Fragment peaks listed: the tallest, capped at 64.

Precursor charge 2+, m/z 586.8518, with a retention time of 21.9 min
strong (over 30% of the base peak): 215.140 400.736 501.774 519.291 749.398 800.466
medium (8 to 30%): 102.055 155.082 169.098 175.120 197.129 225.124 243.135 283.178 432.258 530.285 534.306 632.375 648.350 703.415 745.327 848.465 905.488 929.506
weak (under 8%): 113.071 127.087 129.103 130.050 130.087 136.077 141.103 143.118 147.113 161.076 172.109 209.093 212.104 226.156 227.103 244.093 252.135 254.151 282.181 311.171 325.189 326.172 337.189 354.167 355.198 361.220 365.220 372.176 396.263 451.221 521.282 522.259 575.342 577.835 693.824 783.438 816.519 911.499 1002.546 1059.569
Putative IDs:
- ENLLKVESLK	very likely, 90%
PTMs: none
Elemental formula: C52H93N13O17
Monoisotopic mass: 1171.6812 Da
Bond coverage: 4 of 9
Protein's organism: Methanococcus maripaludis
Measured neutral mass: 1171.689 Da
Order not fixed by the main ion series: E1-N2, L4-K5, V6-L9
Fragment assignments: y1 +K 147.113 | y5 575.342 | y7 +LK 816.519 | b2 +EN 244.093 | y1-H2O 129.103 | y1-NH3 130.087 | a1 102.055 | precursor-H2O++ 577.835
Probably co-isolated: LGPGVTNPYVR [z=2] - y1 175.120 | b4 325.189 | y4 534.306 | y5 648.350 | y6 749.398 | y7 848.465 | y8 905.488

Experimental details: The study's record names Nitratidesulfovibrio vulgaris str. Hildenborough and Methanococcus maripaludis S2. The sample: material: whole cells; medium: CCMA medium, anaerobic, 37 °C; time: stationary phase. Digestion enzyme: trypsin. Measured on Orbitrap Exploris 480 (HCD).